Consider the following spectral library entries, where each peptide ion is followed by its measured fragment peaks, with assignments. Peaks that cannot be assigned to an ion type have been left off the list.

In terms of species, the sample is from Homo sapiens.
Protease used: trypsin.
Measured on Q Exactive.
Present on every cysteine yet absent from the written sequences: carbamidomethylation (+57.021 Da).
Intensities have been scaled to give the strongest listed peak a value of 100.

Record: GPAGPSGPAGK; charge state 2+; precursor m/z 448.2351
127.087 79 a(2)
130.085 4 y(1)-NH3
141.101 9 int. PA-CO
147.113 6 y(1)
155.081 80 b(2)
169.097 9 int. PA
186.124 6 y(2)-H2O
198.124 6 a(3)
204.134 14 y(2)
208.108 16 b(3)-H2O
224.103 2 int. GPS-H2O
226.118 26 b(3)
242.113 2 int. GPS
255.145 10 a(4)
283.139 18 b(4)
307.169 9 y(7)++
372.223 22 y(4)
419.723 16 y(10)++
429.245 26 y(5)
439.722 5 p-NH3++
467.223 7 b(6)
516.279 16 y(6)
595.315 6 y(7)-H2O
613.330 68 y(7)
652.340 8 y(8)-H2O
670.351 100 y(8)
741.388 94 y(9)
Match confidence: secure, 99%

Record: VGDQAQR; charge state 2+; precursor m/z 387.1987
129.102 29 a(2)
157.100 20 b(2)
175.120 40 y(1)
286.149 12 y(2)-NH3
303.177 4 y(2)
357.191 2 y(3)-NH3
372.153 3 int. GDQA
374.217 18 y(3)
378.690 3 p-NH3++
485.247 11 y(4)-NH3
502.274 49 y(4)
617.299 32 y(5)
674.322 100 y(6)
Match confidence: secure, 99%

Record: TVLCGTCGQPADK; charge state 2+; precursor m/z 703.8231
129.102 14 y(1)-H2O
133.043 8 imm. C(cam)
147.112 12 y(1)
173.128 92 a(2)
201.123 79 b(2)
218.060 2 int. CG
226.119 4 int. QP
246.127 3 int. LC-CO
262.140 18 y(2)
274.122 10 int. LC
284.124 14 int. PAD
314.208 11 b(3)
319.106 5 int. CGT
333.177 3 y(3)
346.117 3 int. CGQ
412.220 9 y(4)-H2O
430.229 100 y(4)
538.222 10 y(10)-H2O++
547.224 6 y(10)++
615.308 15 y(6)
775.341 24 y(7)
933.407 66 y(9)
1093.437 35 y(10)
1206.525 23 y(11)
Match confidence: secure, 99%

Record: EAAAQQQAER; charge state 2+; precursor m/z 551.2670
175.119 41 y(1)
254.114 10 b(3)-H2O
272.124 38 b(3)
371.182 18 y(6)-H2O++
503.257 41 y(4)
631.308 57 y(5)
742.344 39 y(6)-NH3
759.368 64 y(6)
830.410 100 y(7)
Match confidence: secure, 99%